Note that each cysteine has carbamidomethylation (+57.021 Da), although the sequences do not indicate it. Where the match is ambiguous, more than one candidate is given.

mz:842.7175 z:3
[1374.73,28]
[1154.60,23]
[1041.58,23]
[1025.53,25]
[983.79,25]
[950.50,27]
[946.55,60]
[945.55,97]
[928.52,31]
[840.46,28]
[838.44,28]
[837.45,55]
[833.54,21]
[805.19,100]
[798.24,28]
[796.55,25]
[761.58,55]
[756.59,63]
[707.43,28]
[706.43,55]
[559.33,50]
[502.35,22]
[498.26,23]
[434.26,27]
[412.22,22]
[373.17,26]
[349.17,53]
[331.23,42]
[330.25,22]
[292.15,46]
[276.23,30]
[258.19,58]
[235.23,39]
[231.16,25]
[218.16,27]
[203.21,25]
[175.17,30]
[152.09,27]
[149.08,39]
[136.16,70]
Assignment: GTPAHSAVNYQDGDYLMFGPETR
Match probability: 0.90
Chemical formula: C110H160N30O37S | Mass error: +1.0 ppm | Explained intensity: 30% | Bond coverage: 8 of 22 | Protein: tRNA (cytidine(34)-2'-O)-methyltransferase (yibK, A0A9Q7EBJ9) | Position in protein: 82-104 | Protein's organism: Escherichia coli
Annotated peaks:
Y immonium	136.16
y(1)	175.17
y(3)++	203.21
y(2)-H2O	258.19
y(2)	276.23
y(4)	502.35
y(5)	559.33
y(6)	706.43
y(7)	837.45
y(7) isotope	838.44
y(8)	950.50

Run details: The biological material was derived from Escherichia coli. Recorded for this sample: material: cell pellet; medium: Mueller-Hinton II broth; time: overnight culture. Digested with trypsin. Spectra were acquired by HCD fragmentation; the instrument was Orbitrap Fusion Lumos. Low-resolution MS/MS; allow 0.5 m/z on fragment masses.